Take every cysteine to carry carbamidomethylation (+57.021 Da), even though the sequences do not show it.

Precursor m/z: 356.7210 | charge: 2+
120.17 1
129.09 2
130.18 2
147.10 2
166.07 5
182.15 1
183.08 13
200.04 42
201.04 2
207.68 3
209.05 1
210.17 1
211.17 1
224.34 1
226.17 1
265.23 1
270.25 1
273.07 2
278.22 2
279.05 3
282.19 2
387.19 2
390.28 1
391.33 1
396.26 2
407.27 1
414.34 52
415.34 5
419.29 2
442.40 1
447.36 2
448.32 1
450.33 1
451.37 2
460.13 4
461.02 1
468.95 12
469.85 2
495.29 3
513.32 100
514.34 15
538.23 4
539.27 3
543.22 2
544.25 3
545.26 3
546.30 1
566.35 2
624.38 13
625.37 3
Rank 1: AQVPGLK
Estimated confidence: highly likely
Modifications: none; Molecular formula: C32H57N9O9; Share of listed intensity explained: 77%; Organism: Bdellovibrio bacteriovorus; Residues whose order the peaks leave open: A1-Q2, P4-K7
Fragment assignments:
120.17 1 none
129.09 2 y1-H2O
130.18 2 none
147.10 2 none
166.07 5 none
182.15 1 none
183.08 13 b2-NH3
200.04 42 b2
201.04 2 none
207.68 3 y4 2+
209.05 1 none
210.17 1 none
211.17 1 none
224.34 1 none
226.17 1 none
265.23 1 none
270.25 1 none
273.07 2 none
278.22 2 none
279.05 3 none
282.19 2 b3-NH3
387.19 2 none
390.28 1 none
391.33 1 none
396.26 2 none
407.27 1 none
414.34 52 y4
415.34 5 y4 isotope
419.29 2 none
442.40 1 none
447.36 2 none
448.32 1 none
450.33 1 none
451.37 2 none
460.13 4 none
461.02 1 none
468.95 12 none
469.85 2 none
495.29 3 y5-H2O
513.32 100 y5
514.34 15 y5 isotope
538.23 4 a6
539.27 3 none
543.22 2 none
544.25 3 none
545.26 3 none
546.30 1 none
566.35 2 none
624.38 13 y6-NH3
625.37 3 y6-NH3 isotope

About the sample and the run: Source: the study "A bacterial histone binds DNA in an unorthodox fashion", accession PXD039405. Conditions of this sample: organism: Bdellovibrio bacteriovorus; material: cells; extract: sucrose gradient top fraction (soluble cytosolic proteins); method: LTQ Orbitrap Velos, CID, 120 min stepped gradient. The protease used was trypsin. Precursor fragmentation: CID. MS2 resolution: low (0.5 m/z tolerance).